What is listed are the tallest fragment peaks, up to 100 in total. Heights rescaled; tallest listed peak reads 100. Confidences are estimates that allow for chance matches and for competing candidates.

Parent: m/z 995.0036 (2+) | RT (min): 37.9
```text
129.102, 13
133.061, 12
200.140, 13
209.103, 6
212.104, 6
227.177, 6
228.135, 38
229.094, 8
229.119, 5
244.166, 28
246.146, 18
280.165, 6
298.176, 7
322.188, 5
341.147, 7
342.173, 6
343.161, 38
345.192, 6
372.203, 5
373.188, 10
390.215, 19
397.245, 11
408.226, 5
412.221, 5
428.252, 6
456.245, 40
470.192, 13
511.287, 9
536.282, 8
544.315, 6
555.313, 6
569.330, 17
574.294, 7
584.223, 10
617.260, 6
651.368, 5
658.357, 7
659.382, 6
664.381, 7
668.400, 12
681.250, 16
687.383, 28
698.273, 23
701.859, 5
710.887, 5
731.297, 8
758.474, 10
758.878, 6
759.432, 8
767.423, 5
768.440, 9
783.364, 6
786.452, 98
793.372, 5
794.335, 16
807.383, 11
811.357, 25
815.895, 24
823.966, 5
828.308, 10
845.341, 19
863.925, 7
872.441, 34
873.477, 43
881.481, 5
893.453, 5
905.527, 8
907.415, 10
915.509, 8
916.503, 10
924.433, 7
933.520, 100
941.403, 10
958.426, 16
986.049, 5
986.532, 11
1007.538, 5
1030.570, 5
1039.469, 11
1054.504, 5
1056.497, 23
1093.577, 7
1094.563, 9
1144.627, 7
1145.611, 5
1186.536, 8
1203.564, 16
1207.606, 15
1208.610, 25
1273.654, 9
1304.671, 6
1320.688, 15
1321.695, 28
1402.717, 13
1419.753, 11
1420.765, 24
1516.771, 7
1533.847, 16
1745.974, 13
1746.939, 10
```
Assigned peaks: y1+ (133.061), y2+ (246.146), y9+ (1056.497), y10+ (1203.564), b3+ (390.215), b5+ (574.294), b6+ (687.383), b7+ (786.452), b8+ (933.520), b9+ (1030.570), b10+ (1144.627), b11+ (1273.654), b12+ (1402.717), b12++ (701.859), b13++ (758.878), b14++ (815.895), b15++ (872.441), y2-NH3+ (229.119), y4-NH3+ (456.245), y9-NH3+ (1039.469), y10-NH3+ (1186.536), b3-H2O+ (372.203), b3-NH3+ (373.188), b7-H2O+ (768.440), b8-H2O+ (915.509), b8-NH3+ (916.503), b14-NH3++ (807.383), b15-NH3++ (863.925), a8+ (905.527), internal NP (212.104), internal LL (227.177), internal NN (229.094), internal PSL-H2O (280.165), internal PSL (298.176), internal PNE (341.147), internal PSLV (397.245), internal NPSL (412.221), internal PNEE (470.192), internal PSLVF (544.315), internal PNEENN (698.273)
Candidates:
1) KFNPSLVFPNEENNLLN (prob. 0.90)
Modified residues: none
Elemental formula: C90H137N23O28
Precursor error: -3.9 ppm
Explained intensity: 48%
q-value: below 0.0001
From protein: Aspartate 1-decarboxylase (panD, F0RES6)
Order not shown by the fragments: K1-N3, P4-S5
Likely also present: NLDIIVLNSLNDKGAGFGK, 2+, precursor 994.55. Ions: b2+ (228.135), b3+ (343.161), y4+ (408.226), y6+ (536.282), b5+ (569.330), y7+ (664.381), b6+ (668.400), y9+ (893.453), y12+ (1207.606), y13+ (1320.688), y14+ (1419.753)

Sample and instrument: Organisms in this study: Cellulophaga lytica and Pseudosulfitobacter pseudonitzschiae. Cells harvested from RMAR agar plates, lysed in SDS/DTT buffer by sonication, digested using protein aggregation capture on microparticles; nano-LC (nLC1000) Orbitrap Exploris 480 data-dependent MS/MS, label-free quantification with MaxQuant. Proteolytic enzyme: trypsin. The spectra come from Orbitrap Exploris 480, and fragmentation was by HCD.